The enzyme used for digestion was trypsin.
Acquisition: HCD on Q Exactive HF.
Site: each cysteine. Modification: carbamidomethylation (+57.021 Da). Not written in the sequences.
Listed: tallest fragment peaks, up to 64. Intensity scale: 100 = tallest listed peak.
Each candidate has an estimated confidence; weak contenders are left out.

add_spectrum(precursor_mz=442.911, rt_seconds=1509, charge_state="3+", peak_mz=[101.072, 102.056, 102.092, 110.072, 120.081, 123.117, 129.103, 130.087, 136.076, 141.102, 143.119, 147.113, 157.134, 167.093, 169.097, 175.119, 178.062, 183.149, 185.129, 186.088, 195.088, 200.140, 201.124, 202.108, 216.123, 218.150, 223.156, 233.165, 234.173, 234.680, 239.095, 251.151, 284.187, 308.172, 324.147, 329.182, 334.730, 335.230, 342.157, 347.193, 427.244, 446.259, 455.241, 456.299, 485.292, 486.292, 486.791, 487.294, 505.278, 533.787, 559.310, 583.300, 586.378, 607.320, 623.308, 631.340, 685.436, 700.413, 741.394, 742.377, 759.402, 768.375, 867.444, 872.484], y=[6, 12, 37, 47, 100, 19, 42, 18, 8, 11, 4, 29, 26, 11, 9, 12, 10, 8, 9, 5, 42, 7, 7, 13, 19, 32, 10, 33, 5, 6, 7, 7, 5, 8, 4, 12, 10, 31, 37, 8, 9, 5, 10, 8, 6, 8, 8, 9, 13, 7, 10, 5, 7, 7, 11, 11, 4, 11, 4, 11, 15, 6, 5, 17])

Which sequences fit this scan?
1) LFGHIQANVEAK (near certain)

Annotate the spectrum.
101.072 [imm(Q)], 102.056 [imm(E)], 110.072 [imm(H)], 120.081 [imm(F)], 129.103 [y1-H2O+], 130.087 [y1-NH3+], 147.113 [y1+], 167.093 [internal GH-CO], 186.088 [internal AN], 195.088 [internal GH], 200.140 [y2-H2O+], 201.124 [y2-NH3+], 218.150 [y2+], 223.156 [internal HI-CO], 233.165 [a2+], 251.151 [internal HI], 308.172 [internal GHI], 329.182 [y3-H2O+], 342.157 [internal FGH], 347.193 [y3+], 427.244 [a4+], 446.259 [y4+], 455.241 [b4+], 505.278 [y9++], 533.787 [y10++], 607.320 [y11++], 631.340 [y6+], 741.394 [y7-H2O+], 742.377 [y7-NH3+], 759.402 [y7+], 872.484 [y8+]

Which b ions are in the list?
b4.

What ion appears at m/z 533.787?
Ion: y10++. m/z: 533.787. Corresponds to the last 10 residues (GHIQANVEAK), charge 2+.

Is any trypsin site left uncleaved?
There are none.

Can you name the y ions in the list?
y1, y2, y3, y4, y6, y7, y8, y9, y10 and y11.